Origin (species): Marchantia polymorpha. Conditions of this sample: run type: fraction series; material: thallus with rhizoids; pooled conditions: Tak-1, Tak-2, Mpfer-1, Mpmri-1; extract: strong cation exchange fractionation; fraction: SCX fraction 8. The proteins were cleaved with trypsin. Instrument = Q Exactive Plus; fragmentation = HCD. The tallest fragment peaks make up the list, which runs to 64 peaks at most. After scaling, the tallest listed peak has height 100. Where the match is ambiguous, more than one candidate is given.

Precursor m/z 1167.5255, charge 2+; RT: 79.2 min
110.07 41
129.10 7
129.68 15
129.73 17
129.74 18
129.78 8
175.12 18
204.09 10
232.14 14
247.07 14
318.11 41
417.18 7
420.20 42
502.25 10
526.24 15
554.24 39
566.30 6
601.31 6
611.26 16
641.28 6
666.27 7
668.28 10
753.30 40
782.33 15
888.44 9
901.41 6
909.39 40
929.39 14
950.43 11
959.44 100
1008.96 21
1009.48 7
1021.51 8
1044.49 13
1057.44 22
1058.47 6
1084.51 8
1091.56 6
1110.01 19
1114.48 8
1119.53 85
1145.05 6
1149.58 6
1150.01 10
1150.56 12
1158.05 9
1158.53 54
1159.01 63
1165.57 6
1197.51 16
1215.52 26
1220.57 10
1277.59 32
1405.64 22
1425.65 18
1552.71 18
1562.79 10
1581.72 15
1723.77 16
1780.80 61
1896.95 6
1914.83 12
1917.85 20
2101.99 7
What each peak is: 175.12 [y1], 420.20 [y3], 666.27 [y5], 753.30 [y6], 909.39 [y8], 1119.53 [y10], 1220.57 [y11], 1277.59 [y12], 1405.64 [y13], 1552.71 [y14], 1723.77 [y16], 1780.80 [y17], 1917.85 [y18], 959.44 [y18++], 1008.96 [y19++], 1044.49 [y20++], 1110.01 [y21++], 247.07 [b2], 318.11 [b3], 417.18 [b4], 554.24 [b5], 611.26 [b6], 668.28 [b7], 782.33 [b8], 929.39 [b9], 1057.44 [b10], 1114.48 [b11], 1215.52 [b12], 1425.65 [b14], 1914.83 [b19], 950.43 [y18-H2O++], 1197.51 [b12-H2O], 526.24 [a5], 1158.53 [precursor-H2O++], 1159.01 [precursor-NH3++], 110.07 [Imm-H]
Candidate peptides:
* DMAVHGGNFQGTPIGVSMDNMR [0.99]
Elemental formula: C96H152N30O32S3 | Monoisotopic mass: 2333.0351 Da | Precursor mass error: +0.6 ppm | Bond coverage: 17 of 21 | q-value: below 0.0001 | Precursor neutral mass: 2333.036 Da